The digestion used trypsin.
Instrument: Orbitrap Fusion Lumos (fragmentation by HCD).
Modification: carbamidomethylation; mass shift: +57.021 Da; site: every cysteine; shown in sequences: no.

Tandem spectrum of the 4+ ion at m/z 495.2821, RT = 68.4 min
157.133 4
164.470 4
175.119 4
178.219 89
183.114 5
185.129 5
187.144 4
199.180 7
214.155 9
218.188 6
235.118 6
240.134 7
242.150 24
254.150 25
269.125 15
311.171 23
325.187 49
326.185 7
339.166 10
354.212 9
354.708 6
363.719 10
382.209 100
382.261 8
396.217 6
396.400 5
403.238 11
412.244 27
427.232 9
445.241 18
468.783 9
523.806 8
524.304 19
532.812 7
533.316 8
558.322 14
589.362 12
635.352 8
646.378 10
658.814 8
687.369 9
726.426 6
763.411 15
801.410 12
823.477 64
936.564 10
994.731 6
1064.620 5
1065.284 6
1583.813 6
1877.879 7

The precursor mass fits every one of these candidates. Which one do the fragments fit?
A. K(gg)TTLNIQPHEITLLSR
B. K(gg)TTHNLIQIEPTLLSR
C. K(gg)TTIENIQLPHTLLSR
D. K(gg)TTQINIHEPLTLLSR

Candidate C, K(gg)TTIENIQLPHTLLSR.

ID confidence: confident
Interpreted peaks:
823.477 → y(7)
412.244 → y(7)++
524.304 → y(9)-NH3++
445.241 → b(3)
558.322 → b(4)
801.410 → b(6)
589.362 → y(5)
403.238 → y(7)-H2O++
363.719 → y(6)++
936.564 → y(8)
646.378 → y(11)++
468.783 → y(8)++
427.232 → b(3)-H2O
687.369 → b(5)
523.806 → y(9)-H2O++
533.316 → y(9)++ isotope
532.812 → y(9)++
326.185 → b(2)-H2O
726.426 → y(6)
354.708 → y(6)-H2O++
1064.620 → y(9)
175.119 → y(1)